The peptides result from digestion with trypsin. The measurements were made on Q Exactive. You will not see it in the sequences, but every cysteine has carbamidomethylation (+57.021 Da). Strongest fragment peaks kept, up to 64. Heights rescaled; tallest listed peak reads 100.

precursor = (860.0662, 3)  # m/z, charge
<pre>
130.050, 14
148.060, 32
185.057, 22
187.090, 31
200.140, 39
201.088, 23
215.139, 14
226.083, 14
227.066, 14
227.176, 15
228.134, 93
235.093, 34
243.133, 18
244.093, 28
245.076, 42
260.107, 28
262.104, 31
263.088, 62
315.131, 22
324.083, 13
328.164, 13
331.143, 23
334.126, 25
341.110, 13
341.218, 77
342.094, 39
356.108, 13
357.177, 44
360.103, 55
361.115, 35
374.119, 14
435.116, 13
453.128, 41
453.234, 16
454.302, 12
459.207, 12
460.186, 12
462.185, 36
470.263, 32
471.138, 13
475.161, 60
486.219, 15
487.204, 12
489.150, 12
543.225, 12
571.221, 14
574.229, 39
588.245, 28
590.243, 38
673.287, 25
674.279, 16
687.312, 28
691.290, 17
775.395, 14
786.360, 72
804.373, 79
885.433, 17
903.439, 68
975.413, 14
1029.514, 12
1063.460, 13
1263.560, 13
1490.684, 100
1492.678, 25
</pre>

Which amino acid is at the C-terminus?
Glutamate, written E.

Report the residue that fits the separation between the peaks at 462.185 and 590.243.
The step is 128.058; glutamine (Q) has residue mass 128.059 and matches it.

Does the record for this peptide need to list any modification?
None to report.

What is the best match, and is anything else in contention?
MMAQQTIVCAENIILNLEEDNE 0.99

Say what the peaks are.
y1 at 148.060; y2 at 262.104; y8 at 975.413; b2 at 263.088; b3 at 334.126; b4 at 462.185; b5 at 590.243; b6 at 691.290; b7 at 804.373; b8 at 903.439; b9 at 1063.460; b11 at 1263.560; b13 at 1490.684; y1-H2O at 130.050; y2-H2O at 244.093; y3-NH3 at 360.103; y4-NH3 at 489.150; b2-H2O at 245.076; b6-H2O at 673.287; b7-H2O at 786.360; b8-H2O at 885.433; a2 at 235.093; NI-CO internal at 200.140; AE internal at 201.088; TI internal at 215.139; II internal at 227.176; NI internal at 228.134; LE internal at 243.133; VC internal at 260.107; AEN internal at 315.131; AQQ internal at 328.164; MAQ internal at 331.143; NII internal at 341.218; EED-H2O internal at 356.108; ENI internal at 357.177; CAE internal at 361.115; EED internal at 374.119; NIIL internal at 454.302; VCAE internal at 460.186; ENII internal at 470.263; CAEN internal at 475.161; NLEE internal at 486.219; LEED internal at 487.204